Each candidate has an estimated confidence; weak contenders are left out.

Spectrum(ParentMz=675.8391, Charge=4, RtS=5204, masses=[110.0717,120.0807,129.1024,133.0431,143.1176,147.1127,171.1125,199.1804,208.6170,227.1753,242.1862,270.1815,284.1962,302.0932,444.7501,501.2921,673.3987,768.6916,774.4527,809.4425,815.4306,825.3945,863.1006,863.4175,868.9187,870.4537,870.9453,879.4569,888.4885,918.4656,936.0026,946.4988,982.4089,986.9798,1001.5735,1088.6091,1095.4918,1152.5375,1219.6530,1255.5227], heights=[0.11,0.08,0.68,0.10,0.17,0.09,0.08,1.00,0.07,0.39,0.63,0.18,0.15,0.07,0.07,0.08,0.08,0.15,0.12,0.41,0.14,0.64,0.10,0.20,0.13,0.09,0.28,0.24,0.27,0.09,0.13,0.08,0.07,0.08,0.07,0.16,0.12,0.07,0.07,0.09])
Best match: LLGISDEHVEDLC[Carbamidomethyl]MSLNTEQLRK
Conf.: secure
Explained intensity: 64%
Bond coverage: 14 of 22
Order not fixed by the main ion series: S5-E7, E10-C13, E19-R22
Fragment ions: 110.07 is immonium H, 129.10 is y1-H2O, 133.04 is immonium C(cam), 143.12 is int LG-CO, 147.11 is y1, 171.11 is int LG, 199.18 is a2, 227.18 is b2, 284.20 is b3, 444.75 is y7++, 501.29 is y8++, 673.40 is y5, 768.69 is y19+++, 774.45 is y6, 825.39 is y21+++, 863.10 is y22+++, 868.92 is y14++, 888.49 is y7, 918.47 is y15++, 946.50 is b9-H2O, 986.98 is y16++, 1001.57 is y8, 1088.61 is y9, 1152.54 is y19++, 1219.65 is y10

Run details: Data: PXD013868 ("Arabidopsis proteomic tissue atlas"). The sample originates from Arabidopsis thaliana. Experimental condition: strain: Columbia-0; genotype: wild type. The protein sample was treated with trypsin for digestion. Setup: Q Exactive HF, HCD.